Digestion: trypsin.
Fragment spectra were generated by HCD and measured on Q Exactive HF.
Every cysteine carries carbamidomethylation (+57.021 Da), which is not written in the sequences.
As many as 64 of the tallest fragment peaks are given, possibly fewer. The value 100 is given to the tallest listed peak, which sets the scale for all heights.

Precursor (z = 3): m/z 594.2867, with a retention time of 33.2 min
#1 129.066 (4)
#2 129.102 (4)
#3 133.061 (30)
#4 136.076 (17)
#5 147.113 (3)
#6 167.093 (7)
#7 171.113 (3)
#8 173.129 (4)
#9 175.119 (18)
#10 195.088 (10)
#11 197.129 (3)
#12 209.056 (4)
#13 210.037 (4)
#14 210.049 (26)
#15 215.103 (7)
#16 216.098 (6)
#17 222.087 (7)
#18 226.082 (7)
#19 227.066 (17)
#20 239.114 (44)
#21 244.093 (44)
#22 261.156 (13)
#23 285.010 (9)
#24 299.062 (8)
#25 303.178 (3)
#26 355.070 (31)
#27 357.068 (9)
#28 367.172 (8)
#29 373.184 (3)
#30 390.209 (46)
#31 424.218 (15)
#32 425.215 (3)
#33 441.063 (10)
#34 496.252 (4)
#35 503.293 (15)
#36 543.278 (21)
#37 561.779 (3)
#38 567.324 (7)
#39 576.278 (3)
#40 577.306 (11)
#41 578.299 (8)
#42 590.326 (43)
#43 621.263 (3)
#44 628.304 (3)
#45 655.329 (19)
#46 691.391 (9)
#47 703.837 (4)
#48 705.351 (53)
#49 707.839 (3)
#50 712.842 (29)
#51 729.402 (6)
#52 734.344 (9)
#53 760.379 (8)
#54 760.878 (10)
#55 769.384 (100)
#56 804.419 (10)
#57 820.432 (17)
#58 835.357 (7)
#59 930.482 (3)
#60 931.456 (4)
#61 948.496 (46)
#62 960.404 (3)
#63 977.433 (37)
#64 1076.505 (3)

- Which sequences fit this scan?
  DQLDRYGEVDSISQR
Certainty: confident, 99%
Other candidates: none

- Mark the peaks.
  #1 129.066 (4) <n/a>
#2 129.102 (4) <n/a>
#3 133.061 (30) <n/a>
#4 136.076 (17) <imm Y>
#5 147.113 (3) <n/a>
#6 167.093 (7) <n/a>
#7 171.113 (3) <n/a>
#8 173.129 (4) <n/a>
#9 175.119 (18) <y1>
#10 195.088 (10) <n/a>
#11 197.129 (3) <n/a>
#12 209.056 (4) <n/a>
#13 210.037 (4) <n/a>
#14 210.049 (26) <n/a>
#15 215.103 (7) <internal-VD>
#16 216.098 (6) <a2>
#17 222.087 (7) <n/a>
#18 226.082 (7) <b2-H2O>
#19 227.066 (17) <b2-NH3>
#20 239.114 (44) <n/a>
#21 244.093 (44) <b2>
#22 261.156 (13) <n/a>
#23 285.010 (9) <n/a>
#24 299.062 (8) <n/a>
#25 303.178 (3) <y2>
#26 355.070 (31) <n/a>
#27 357.068 (9) <n/a>
#28 367.172 (8) <n/a>
#29 373.184 (3) <y3-NH3>
#30 390.209 (46) <y3>
#31 424.218 (15) <n/a>
#32 425.215 (3) <n/a>
#33 441.063 (10) <n/a>
#34 496.252 (4) <n/a>
#35 503.293 (15) <y4>
#36 543.278 (21) <n/a>
#37 561.779 (3) <n/a>
#38 567.324 (7) <n/a>
#39 576.278 (3) <n/a>
#40 577.306 (11) <n/a>
#41 578.299 (8) <n/a>
#42 590.326 (43) <y5>
#43 621.263 (3) <n/a>
#44 628.304 (3) <b5>
#45 655.329 (19) <y11++>
#46 691.391 (9) <n/a>
#47 703.837 (4) <y12-H2O++>
#48 705.351 (53) <y6>
#49 707.839 (3) <n/a>
#50 712.842 (29) <y12++>
#51 729.402 (6) <n/a>
#52 734.344 (9) <n/a>
#53 760.379 (8) <y13-H2O++>
#54 760.878 (10) <y13-NH3++>
#55 769.384 (100) <y13++>
#56 804.419 (10) <y7>
#57 820.432 (17) <n/a>
#58 835.357 (7) <n/a>
#59 930.482 (3) <n/a>
#60 931.456 (4) <n/a>
#61 948.496 (46) <n/a>
#62 960.404 (3) <b8-NH3>
#63 977.433 (37) <b8>
#64 1076.505 (3) <b9>

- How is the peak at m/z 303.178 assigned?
  m/z 303.178 is y2: the last 2 residues (QR), charge 1+.